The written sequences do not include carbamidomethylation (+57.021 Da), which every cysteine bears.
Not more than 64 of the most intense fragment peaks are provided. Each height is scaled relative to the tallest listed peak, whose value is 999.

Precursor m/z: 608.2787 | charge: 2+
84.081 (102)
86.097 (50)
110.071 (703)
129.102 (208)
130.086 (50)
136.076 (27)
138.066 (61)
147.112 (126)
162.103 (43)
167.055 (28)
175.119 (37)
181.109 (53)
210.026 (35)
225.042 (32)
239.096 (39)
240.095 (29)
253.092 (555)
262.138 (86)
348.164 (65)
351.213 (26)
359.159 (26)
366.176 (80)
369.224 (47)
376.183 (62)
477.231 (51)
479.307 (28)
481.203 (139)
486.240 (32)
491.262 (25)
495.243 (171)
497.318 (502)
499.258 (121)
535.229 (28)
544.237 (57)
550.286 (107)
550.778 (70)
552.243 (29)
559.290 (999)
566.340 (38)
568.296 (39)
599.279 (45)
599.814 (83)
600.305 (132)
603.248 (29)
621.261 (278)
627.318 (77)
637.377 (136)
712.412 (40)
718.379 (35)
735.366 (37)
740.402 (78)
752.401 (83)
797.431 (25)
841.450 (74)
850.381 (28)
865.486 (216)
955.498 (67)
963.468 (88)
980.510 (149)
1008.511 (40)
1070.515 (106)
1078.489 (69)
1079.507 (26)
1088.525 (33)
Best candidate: HDLDAS(ph)PPRK
Assignment confidence: 99%
Elemental formula: C48H79N16O19P | Monoisotopic mass: 1214.5445 Da | Matched intensity: 70% | Bonds covered: 7 of 9 | Taxon: Mus musculus
Fragment annotation:
84.081  K-NH3 immonium
86.097  L/I immonium
110.071  H immonium
129.102  y1-H2O
130.086  y1-NH3
147.112  y1
253.092  b2
348.164  b3-H2O
351.213  int. PPR
366.176  b3
479.307  y4-H2O
481.203  b4
486.240  b9-H3PO4++
497.318  y4
535.229  b9++
552.243  b5
559.290  precursor-H3PO4++
566.340  y5-H3PO4
599.279  precursor-H2O++
621.261  b6-H3PO4
637.377  y6-H3PO4
752.401  y7-H3PO4
850.381  y7
865.486  y8-H3PO4
963.468  y8
980.510  y9-H3PO4
1078.489  y9
1079.507  y9 isotope

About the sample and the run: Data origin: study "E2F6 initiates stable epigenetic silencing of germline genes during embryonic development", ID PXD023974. The analysed material came from Mus musculus. The sample: strain: E14TG2a embryonic stem cells; material: nuclear extract; genotype: control (no tagged E2F6); treatment: anti-HA immunoprecipitation. The spectra were recorded on Q Exactive Plus.